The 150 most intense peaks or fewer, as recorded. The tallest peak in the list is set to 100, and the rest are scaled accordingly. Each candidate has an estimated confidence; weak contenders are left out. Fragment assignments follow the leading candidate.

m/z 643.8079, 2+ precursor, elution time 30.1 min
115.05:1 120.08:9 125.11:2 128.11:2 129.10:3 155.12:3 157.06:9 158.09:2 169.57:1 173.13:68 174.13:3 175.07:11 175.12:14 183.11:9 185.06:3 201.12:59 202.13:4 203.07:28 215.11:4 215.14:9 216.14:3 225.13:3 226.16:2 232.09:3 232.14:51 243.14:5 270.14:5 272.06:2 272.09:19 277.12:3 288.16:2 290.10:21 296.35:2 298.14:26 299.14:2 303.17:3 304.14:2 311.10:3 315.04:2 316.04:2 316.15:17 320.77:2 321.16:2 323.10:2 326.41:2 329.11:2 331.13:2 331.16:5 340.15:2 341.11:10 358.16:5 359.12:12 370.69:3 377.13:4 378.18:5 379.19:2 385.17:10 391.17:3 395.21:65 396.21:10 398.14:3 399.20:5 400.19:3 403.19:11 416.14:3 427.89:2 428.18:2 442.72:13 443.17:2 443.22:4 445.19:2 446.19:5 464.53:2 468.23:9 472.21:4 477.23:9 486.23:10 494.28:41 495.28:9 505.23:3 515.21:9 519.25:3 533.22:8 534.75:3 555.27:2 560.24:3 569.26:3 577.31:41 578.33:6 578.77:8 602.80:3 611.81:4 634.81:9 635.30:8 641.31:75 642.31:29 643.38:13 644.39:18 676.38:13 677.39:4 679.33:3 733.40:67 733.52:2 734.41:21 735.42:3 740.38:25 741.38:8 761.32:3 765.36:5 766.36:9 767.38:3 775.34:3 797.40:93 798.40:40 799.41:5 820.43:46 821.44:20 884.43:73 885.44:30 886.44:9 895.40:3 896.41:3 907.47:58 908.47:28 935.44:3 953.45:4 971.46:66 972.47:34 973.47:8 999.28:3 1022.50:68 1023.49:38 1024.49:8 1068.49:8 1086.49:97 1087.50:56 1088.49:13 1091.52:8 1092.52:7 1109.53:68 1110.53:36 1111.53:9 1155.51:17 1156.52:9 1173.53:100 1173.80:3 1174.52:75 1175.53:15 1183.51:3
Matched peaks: 175.12 (y1) | 232.14 (y2) | 395.21 (y3) | 494.28 (y4) | 641.31 (y5) | 740.38 (y6) | 370.69 (y6²⁺) | 797.40 (y7) | 399.20 (y7²⁺) | 884.43 (y8) | 442.72 (y8²⁺) | 971.46 (y9) | 486.23 (y9²⁺) | 1086.49 (y10) | 1173.53 (y11) | 201.12 (b2) | 316.15 (b3) | 403.19 (b4) | 158.09 (y1-NH3) | 215.11 (y2-NH3) | 378.18 (y3-NH3) | 577.31 (y5-CH4SO) | 676.38 (y6-CH4SO) | 733.40 (y7-CH4SO) | 820.43 (y8-CH4SO) | 907.47 (y9-CH4SO) | 953.45 (y9-H2O) | 477.23 (y9-H2O²⁺) | 1022.50 (y10-CH4SO) | 1068.49 (y10-H2O) | 1109.53 (y11-CH4SO) | 1155.51 (y11-H2O) | 183.11 (b2-H2O) | 298.14 (b3-H2O) | 385.17 (b4-H2O) | 472.21 (b5-H2O) | 173.13 (a2) | 288.16 (a3) | 611.81 (parent-CH4SO²⁺) | 634.81 (parent-H2O²⁺) | 157.06 (internal SS-H2O) | 175.07 (internal SS) | 185.06 (internal SD-H2O) | 203.07 (internal SD) | 232.09 (internal SSG) | 272.09 (internal SDS-H2O) | 290.10 (internal SDS) | 304.14 (internal GVM(ox)) | 331.16 (internal SSGV) | 377.13 (internal SDSS) | 391.17 (internal SGVM(ox)) | 174.13 (a2 13C) | 202.13 (b2 13C) | 299.14 (b3-H2O 13C) | 379.19 (y3-NH3 13C) | 396.21 (y3 13C) | 443.22 (y8²⁺ 13C) | 495.28 (y4 13C) | 635.30 (parent-H2O²⁺ 13C) | 642.31 (y5 13C) | 677.39 (y6-CH4SO 13C) | 734.41 (y7-CH4SO 13C) | 741.38 (y6 13C) | 798.40 (y7 13C) | 799.41 (y7 13C2) | 821.44 (y8-CH4SO 13C) | 885.44 (y8 13C) | 886.44 (y8 13C2) | 908.47 (y9-CH4SO 13C) | 972.47 (y9 13C) | 973.47 (y9 13C2) | 1023.49 (y10-CH4SO 13C) | 1024.49 (y10-CH4SO 13C2) | 1087.50 (y10 13C) | 1088.49 (y10 13C2) | 1110.53 (y11-CH4SO 13C) | 1111.53 (y11-CH4SO 13C2) | 1156.52 (y11-H2O 13C) | 1174.52 (y11 13C) | 1175.53 (y11 13C2)
Potential peptides:
1. ISDSSGVM(ox)VYGR (0.99)
Elemental formula: C53H87N15O20S
Matched intensity: 87%
Protein's organism: Homo sapiens
Observed mass: 1285.601 Da
Residues the ladder does not order: none

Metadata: Species sampled: Homo sapiens. Frag. method: HCD.